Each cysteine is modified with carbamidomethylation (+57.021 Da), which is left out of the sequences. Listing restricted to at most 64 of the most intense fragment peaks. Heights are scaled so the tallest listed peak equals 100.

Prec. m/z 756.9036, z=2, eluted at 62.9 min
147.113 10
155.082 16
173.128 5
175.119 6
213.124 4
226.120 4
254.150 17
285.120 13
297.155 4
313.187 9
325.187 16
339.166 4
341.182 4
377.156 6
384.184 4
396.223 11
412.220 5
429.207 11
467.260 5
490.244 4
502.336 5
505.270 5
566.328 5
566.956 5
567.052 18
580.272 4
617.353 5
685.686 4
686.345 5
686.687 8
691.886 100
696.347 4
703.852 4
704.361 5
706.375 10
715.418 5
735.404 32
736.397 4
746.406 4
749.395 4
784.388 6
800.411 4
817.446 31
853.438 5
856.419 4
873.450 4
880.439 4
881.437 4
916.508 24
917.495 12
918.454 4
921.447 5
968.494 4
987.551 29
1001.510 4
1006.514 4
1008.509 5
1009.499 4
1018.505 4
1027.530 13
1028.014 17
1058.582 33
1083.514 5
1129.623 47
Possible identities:
1) [Carbamyl]-SPGVAAAVAEDGGLKK (confident, 99%)
PTMs: carbamylation on the N-terminus | Calculated monoisotopic mass: 1511.7944 Da | Precursor mass error: -1.1 ppm | Intensity explained: 57% | Protein match: DCN1-like protein 5 (DCUN1D5, Q9BTE7) | Taxon: Homo sapiens | Observed mass: 1511.793 Da | Residues whose order the peaks leave open: P2-G3, G12-K15
Matched peaks: 691.886 y15^2, 1129.623 y12, 1058.582 y11, 817.446 y8, 987.551 y10, 916.508 y9, 254.150 internal-PGV, 155.082 internal-PG, 325.187 internal-PGVA, 285.120 b3, 396.223 internal-PGVAA, 147.113 y1, 313.187 internal-VAAA, 502.336 y5, 467.260 internal-PGVAAA, 617.353 y6, 384.184 b4, 746.406 y7, 749.395 b9-H2O, 800.411 y8-NH3

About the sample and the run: The sample derives from Homo sapiens. The sample: strain: NB4; material: cells; medium: RPMI-1640; method: label-free nanoLC-MS/MS, Q Exactive, Top10 HCD. The protein sample was treated with trypsin for digestion. Note that fragmentation was by HCD.